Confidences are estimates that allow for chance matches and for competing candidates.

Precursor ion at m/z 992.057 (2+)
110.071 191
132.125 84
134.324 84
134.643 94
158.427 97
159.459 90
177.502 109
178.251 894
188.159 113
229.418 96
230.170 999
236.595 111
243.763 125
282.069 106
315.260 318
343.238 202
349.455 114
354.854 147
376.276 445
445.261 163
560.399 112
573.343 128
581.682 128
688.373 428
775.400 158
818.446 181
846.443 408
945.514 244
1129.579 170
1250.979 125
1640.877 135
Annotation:
  376.276 y1 +K[TMT6plex]
  560.399 y3 +AL
  1640.877 y13
  573.343 b3 +[TMT6plex]-ITE
  688.373 b4 +D
  775.400 b5 +S
  846.443 b6 +A
  945.514 b7 +V
  1129.579 b9-H2O
  315.260 a1
  818.446 a6
  230.170 cleaved tag
What it could be:
1) [TMT6plex]-ITEDSAVTTFEALK[TMT6plex], probability 99%
Modified residues: a TMT 6/10/11-plex tag on the N-terminus and a TMT 6/10/11-plex tag on K14
Elemental formula: C83[13C]8H149N17[15N]2O29
Monoisotopic mass: 1982.0978 Da
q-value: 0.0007
Protein: E3 ubiquitin-protein ligase RNF220 (RNF220, Q5VTB9)
Location: 483-496
Species: Homo sapiens
Observed mass: 1982.099 Da
Residues whose order the peaks leave open: T2-E3, T8-E11, A12-L13

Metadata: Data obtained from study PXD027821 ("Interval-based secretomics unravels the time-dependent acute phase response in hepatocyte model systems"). The sample material stems from Homo sapiens. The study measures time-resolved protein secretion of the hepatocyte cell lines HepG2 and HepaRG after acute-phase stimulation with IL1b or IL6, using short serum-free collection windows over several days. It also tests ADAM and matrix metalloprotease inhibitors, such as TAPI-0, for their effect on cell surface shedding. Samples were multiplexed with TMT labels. Sample conditions: material: secretome (cell culture supernatant). Cleaved with trypsin. These spectra were measured on Q Exactive.